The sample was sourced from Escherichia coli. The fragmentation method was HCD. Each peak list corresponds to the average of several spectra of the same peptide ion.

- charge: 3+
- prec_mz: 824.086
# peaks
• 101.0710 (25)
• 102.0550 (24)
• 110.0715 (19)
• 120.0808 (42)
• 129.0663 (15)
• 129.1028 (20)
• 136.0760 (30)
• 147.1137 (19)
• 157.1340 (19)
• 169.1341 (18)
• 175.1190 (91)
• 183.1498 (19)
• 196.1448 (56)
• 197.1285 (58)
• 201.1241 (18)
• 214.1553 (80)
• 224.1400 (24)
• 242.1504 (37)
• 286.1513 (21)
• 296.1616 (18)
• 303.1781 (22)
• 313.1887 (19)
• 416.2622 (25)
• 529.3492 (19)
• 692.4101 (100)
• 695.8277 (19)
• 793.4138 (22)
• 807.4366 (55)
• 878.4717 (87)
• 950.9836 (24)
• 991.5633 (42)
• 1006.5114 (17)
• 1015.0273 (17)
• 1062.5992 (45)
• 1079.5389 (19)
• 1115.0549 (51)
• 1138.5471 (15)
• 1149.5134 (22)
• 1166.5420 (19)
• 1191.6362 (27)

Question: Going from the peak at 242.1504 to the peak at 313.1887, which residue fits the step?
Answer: Difference 71.0383, in line with alanine (A) (residue mass 71.0371).

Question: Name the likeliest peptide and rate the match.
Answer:
#1 QLAEQSLDTSALEALADYIIQR plus a sodium ion in place of a proton (+21.982 Da), site not determined, 0.99

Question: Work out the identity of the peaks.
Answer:
692.4101	y5+
175.1190	y1+
878.4717	y7+
214.1553	a2+
807.4366	y6+
1115.0549	y20++
1062.5992	y9+
991.5633	y8+
242.1504	b2+
136.0760	imm Y
1191.6362	y10+
101.0710	a1+
416.2622	y3+
950.9836	y17++
102.0550	imm E
224.1400	b2-H2O+
1149.5134	b11-NH3+
303.1781	y2+
286.1513	y2-NH3+
1079.5389	y19++
1166.5420	b11+
529.3492	y4+
313.1887	b3+
296.1616	b3-NH3+
201.1241	int. SL
1015.0273	y18++
1006.5114	y18-NH3++
1138.5471	a11+

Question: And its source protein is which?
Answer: Farnesyl diphosphate synthase (ispA, P22939), residues 276 to 297.

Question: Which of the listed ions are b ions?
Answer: b2, b3 and b11.